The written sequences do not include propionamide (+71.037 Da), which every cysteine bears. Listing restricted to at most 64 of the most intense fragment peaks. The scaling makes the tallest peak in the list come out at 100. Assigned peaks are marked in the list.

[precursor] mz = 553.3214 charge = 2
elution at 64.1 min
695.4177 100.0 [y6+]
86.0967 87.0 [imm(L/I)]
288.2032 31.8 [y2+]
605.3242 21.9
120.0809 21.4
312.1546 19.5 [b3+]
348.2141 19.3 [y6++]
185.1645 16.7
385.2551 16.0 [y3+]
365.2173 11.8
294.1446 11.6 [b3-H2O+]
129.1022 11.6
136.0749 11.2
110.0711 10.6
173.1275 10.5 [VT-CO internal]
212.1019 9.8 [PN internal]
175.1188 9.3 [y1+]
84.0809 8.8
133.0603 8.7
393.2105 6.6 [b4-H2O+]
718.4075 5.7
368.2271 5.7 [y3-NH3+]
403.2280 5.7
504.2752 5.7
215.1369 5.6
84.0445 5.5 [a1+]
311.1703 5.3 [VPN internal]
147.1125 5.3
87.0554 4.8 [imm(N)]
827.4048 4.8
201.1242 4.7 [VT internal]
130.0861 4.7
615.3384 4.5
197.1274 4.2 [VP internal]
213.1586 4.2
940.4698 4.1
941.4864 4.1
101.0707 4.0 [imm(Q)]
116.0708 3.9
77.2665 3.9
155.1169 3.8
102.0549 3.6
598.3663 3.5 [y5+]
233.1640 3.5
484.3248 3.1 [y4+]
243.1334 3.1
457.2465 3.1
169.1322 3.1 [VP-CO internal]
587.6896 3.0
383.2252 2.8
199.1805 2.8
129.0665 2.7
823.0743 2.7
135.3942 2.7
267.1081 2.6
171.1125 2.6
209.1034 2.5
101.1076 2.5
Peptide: (pyro)-QVTVPNVPIR (near certain)
PTMs: cyclisation to pyroglutamate on the N-terminus | Calculated mass: 1104.6291 Da | Precursor error: -0.8 ppm | Intensity explained: 61% | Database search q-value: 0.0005 | From protein: Adiponectin (ADIPOQ, Q3Y5Z3) | Observed mass: 1104.628 Da | Stretches of unproven order: Q1-T3
Likely also present: VLSEHGFGLITTDIR (3+), giving b2+ 213.1586, y3+ 403.2280, y4+ 504.2752, y5+ 605.3242, y6+ 718.4075, b8+ 827.4048

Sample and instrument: Organism of origin: Bos taurus. Sample conditions: strain: German Holstein; material: kidney cortex and medulla; medium: total mixed ration, 15% crude protein. The protease here was trypsin. The measurements were made on Q Exactive HF.